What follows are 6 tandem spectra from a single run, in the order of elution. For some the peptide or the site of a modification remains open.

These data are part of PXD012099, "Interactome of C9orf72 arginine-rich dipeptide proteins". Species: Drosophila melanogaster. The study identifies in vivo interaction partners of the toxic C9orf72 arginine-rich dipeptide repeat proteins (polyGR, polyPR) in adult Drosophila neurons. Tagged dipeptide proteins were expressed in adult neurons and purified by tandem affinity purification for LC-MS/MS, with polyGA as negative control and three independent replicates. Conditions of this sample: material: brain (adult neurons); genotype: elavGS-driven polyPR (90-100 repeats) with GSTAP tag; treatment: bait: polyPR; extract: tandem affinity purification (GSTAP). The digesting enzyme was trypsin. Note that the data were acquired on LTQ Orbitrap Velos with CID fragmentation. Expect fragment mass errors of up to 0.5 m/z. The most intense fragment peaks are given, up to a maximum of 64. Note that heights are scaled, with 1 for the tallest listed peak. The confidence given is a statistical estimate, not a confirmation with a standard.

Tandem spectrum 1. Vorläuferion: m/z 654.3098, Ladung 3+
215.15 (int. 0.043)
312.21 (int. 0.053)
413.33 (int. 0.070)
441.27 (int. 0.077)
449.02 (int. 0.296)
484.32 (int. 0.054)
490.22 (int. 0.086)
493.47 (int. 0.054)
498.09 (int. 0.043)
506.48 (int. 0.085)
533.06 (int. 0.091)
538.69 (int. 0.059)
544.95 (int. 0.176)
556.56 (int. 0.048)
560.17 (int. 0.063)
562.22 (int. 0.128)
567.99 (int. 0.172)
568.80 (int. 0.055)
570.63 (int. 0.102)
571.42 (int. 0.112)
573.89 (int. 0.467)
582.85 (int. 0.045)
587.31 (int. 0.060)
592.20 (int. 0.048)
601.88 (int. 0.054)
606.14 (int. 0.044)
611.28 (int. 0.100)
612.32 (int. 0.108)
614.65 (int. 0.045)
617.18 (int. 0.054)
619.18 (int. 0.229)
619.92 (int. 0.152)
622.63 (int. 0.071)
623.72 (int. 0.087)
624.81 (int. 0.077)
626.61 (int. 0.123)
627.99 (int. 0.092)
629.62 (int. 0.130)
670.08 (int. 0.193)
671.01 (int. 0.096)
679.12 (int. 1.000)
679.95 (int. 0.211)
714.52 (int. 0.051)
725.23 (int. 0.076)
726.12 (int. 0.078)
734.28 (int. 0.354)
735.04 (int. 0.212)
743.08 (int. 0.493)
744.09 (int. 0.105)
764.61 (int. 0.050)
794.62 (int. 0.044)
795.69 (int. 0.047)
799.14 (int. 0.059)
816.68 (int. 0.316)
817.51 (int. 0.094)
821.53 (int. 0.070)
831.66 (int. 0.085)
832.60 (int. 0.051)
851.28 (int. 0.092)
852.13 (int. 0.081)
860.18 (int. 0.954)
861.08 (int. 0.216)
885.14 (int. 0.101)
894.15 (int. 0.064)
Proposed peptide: ELSFQSEEDRKNH[Carbamidomethyl]ER
Match probability: 50%
Competing matches: ELSFQSEEDRKNHE[Carbamidomethyl]R [20%]
The site of the modification is ambiguous.
Interpreted peaks (best match): 215.15 [a2], 312.21 [b3-H2O], 449.02 [y6²⁺], 498.09 [y3], 506.48 [y7²⁺], 544.95 [y12³⁺], 570.63 [y8²⁺], 573.89 [y13³⁺], 587.31 [b5-H2O], 611.28 [b10²⁺], 612.32 [y4], 679.12 [y10²⁺], 743.08 [y11²⁺], 816.68 [y12²⁺], 860.18 [y13²⁺], 885.14 [b14-H2O²⁺], 894.15 [b14²⁺]

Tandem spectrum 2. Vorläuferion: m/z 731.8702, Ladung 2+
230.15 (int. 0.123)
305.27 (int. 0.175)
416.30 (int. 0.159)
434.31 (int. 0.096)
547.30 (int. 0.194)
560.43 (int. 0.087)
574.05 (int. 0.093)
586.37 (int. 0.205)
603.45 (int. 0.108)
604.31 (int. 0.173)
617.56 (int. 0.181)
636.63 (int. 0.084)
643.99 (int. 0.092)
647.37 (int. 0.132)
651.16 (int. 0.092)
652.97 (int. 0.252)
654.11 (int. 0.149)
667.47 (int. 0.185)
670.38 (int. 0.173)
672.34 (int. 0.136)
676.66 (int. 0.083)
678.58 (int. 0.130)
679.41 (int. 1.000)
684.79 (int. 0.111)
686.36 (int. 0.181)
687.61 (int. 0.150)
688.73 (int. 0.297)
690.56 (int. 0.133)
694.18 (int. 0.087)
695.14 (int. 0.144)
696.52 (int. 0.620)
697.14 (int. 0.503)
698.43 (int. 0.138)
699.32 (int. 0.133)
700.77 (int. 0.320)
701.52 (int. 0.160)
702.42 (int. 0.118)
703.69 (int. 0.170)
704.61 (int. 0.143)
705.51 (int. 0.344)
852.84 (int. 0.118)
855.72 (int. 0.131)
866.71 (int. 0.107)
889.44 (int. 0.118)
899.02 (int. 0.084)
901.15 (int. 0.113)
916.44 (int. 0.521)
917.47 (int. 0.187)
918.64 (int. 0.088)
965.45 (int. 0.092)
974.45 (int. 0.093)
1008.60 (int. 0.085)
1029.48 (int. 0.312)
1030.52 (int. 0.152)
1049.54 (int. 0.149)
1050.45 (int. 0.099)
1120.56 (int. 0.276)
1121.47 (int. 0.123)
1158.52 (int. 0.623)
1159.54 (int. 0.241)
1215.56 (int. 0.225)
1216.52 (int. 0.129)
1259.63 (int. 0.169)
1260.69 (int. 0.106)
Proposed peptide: unassigned

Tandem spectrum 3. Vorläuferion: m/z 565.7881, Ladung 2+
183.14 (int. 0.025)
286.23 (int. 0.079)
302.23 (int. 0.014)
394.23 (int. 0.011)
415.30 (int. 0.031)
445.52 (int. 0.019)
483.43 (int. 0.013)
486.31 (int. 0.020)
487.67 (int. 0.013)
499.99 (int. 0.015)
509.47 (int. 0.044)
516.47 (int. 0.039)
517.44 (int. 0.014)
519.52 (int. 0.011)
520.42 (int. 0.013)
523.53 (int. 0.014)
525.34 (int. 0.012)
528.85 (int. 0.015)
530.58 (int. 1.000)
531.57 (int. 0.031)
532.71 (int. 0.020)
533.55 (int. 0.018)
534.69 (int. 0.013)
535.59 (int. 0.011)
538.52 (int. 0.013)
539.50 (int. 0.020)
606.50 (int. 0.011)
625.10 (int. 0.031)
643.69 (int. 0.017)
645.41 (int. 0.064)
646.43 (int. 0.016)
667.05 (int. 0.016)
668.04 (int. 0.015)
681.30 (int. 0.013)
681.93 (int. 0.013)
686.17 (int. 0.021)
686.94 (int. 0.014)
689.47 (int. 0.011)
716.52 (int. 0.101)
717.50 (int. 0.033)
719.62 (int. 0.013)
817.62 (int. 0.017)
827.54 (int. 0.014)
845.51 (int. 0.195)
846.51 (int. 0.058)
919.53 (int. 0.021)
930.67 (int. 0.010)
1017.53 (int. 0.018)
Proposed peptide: LD[Carbamidomethyl]EAEANALK
Match probability: 85%
Interpreted peaks: 286.23 [b2], 415.30 [b3], 486.31 [b4], 509.47 [y9²⁺], 516.47 [y5], 517.44 [y5 iso1], 645.41 [y6], 646.43 [y6 iso1], 716.52 [y7], 717.50 [y7 iso1], 845.51 [y8], 846.51 [y8 iso1]

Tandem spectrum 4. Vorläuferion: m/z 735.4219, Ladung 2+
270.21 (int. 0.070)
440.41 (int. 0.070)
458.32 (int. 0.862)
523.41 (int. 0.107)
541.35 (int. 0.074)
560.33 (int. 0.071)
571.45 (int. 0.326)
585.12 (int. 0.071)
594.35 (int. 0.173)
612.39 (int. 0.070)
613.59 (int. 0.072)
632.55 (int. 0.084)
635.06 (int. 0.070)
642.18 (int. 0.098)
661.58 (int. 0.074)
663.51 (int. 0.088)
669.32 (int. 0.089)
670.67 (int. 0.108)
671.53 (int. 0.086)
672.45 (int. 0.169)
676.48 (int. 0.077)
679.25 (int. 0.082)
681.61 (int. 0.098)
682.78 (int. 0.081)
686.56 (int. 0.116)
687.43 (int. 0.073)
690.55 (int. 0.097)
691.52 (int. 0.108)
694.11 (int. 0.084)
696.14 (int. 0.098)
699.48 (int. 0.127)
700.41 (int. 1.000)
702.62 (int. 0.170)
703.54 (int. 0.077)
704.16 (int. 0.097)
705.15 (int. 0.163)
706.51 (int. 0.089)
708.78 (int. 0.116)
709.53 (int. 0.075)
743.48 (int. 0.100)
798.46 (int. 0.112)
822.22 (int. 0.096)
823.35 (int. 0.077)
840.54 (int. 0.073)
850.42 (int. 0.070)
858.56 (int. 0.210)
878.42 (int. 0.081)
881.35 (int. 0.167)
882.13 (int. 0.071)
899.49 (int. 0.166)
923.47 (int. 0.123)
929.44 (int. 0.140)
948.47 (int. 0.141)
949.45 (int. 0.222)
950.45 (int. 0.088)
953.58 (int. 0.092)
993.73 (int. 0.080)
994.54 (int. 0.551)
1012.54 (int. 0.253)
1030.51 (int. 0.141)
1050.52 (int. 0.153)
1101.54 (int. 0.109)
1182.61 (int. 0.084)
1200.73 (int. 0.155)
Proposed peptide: [Carbamidomethyl]-LVVATADATLPVSR
Match probability: 70%
Interpreted peaks: 270.21 [b2], 458.32 [y4], 523.41 [b5-H2O], 541.35 [b5], 571.45 [y5], 594.35 [b6-H2O], 612.39 [b6], 672.45 [y6], 709.53 [b7-H2O], 743.48 [y7], 798.46 [b8], 840.54 [y8-H2O], 858.56 [y8], 881.35 [b9-H2O], 899.49 [b9], 929.44 [y9], 994.54 [b10-H2O], 1012.54 [b10], 1030.51 [y10], 1101.54 [y11], 1182.61 [y12-H2O], 1200.73 [y12]

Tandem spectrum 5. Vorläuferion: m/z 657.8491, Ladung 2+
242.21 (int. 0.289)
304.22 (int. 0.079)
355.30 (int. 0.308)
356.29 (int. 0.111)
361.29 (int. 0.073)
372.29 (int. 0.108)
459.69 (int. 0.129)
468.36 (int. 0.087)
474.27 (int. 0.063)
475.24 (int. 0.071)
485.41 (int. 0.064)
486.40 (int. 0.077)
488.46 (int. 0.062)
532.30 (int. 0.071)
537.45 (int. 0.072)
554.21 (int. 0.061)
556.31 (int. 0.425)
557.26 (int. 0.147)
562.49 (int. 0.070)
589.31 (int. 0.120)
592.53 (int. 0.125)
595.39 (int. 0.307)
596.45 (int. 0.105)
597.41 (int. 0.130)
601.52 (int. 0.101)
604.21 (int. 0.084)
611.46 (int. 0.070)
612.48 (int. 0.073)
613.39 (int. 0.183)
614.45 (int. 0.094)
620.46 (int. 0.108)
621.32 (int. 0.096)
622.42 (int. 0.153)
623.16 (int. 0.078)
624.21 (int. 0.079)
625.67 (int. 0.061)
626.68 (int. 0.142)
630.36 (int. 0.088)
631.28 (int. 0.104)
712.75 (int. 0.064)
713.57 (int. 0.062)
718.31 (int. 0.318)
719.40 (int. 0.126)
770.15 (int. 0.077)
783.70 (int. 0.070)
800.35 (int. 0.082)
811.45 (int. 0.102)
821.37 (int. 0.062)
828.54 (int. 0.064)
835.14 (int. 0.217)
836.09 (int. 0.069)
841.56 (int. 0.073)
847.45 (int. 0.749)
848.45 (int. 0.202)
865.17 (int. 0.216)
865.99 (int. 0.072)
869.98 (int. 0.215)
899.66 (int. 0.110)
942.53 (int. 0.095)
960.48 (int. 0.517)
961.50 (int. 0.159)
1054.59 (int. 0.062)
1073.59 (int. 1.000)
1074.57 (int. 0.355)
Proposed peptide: IQLLEEDLE[Carbamidomethyl]R
Match probability: 65%
Interpreted peaks: 242.21 [b2], 355.30 [b3], 361.29 [y2], 468.36 [b4], 474.27 [y3], 537.45 [y8²⁺], 589.31 [y4], 592.53 [y9-H2O²⁺], 597.41 [b5], 601.52 [y9²⁺], 718.31 [y5], 719.40 [y5 iso1], 841.56 [b7], 847.45 [y6], 848.45 [y6 iso1], 942.53 [y7-H2O], 960.48 [y7], 961.50 [y7 iso1], 1073.59 [y8], 1074.57 [y8 iso1]

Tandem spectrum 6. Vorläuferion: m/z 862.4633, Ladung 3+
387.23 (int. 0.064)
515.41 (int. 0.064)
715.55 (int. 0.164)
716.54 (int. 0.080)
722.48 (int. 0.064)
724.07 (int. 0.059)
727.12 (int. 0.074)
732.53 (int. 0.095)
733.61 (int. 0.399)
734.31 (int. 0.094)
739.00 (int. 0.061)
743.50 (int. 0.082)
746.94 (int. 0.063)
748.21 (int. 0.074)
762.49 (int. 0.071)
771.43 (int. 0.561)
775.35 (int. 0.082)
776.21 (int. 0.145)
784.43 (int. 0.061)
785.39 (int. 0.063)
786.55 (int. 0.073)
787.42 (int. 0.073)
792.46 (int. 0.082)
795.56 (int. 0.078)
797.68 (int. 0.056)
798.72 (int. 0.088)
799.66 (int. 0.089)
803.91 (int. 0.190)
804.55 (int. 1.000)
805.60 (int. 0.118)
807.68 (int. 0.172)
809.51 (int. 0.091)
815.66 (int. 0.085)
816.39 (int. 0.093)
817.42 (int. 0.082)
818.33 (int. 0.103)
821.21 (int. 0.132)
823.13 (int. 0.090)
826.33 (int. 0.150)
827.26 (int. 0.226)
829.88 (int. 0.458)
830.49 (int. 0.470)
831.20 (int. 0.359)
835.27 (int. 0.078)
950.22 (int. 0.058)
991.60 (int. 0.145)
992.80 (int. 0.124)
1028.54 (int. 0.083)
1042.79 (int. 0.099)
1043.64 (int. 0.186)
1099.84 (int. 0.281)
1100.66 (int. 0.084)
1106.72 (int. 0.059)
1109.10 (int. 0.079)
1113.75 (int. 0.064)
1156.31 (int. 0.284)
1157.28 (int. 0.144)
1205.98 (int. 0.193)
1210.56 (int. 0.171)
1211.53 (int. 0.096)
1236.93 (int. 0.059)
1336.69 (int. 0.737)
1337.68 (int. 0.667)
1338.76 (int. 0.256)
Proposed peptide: LEIRWSLNSAPIVNGENGFTLVR
Match probability: 50%
Interpreted peaks: 797.68 [b14²⁺], 826.33 [b15²⁺], 1099.84 [b9], 1100.66 [b9 iso1], 1106.72 [y10], 1205.98 [y11], 1236.93 [y22²⁺]